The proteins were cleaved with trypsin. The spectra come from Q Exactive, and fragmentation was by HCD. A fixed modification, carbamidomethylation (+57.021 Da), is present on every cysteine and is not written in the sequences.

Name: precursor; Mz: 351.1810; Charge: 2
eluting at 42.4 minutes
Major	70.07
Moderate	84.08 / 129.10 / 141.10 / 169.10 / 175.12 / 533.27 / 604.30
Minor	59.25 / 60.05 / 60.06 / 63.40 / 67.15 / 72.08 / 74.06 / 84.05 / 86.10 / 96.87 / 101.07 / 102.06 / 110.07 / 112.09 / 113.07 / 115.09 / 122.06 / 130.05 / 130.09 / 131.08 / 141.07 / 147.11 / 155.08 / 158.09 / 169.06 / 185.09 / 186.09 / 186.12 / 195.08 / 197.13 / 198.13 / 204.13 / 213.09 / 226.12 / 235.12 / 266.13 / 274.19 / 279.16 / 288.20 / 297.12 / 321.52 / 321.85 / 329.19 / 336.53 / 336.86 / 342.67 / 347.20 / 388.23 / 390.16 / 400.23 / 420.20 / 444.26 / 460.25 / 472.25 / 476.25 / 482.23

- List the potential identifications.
  1. PAGEATR - 95%

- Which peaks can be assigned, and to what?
  m/z 175.12: y1
m/z 347.20: y3
m/z 476.25: y4
m/z 533.27: y5
m/z 604.30: y6
m/z 169.10: b2
m/z 226.12: b3
m/z 158.09: y1-NH3
m/z 141.10: a2
m/z 342.67: prec-NH3++
m/z 70.07: immonium P
m/z 74.06: immonium T
m/z 84.05: immonium E-H2O
m/z 102.06: immonium E
m/z 112.09: immonium R-NH3

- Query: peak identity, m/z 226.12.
  m/z 226.12 is b3: the first 3 residues (PAG), charge 1+.

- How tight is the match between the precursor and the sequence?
  The mass error is -4.2 ppm, as the calculated m/z is 351.1825.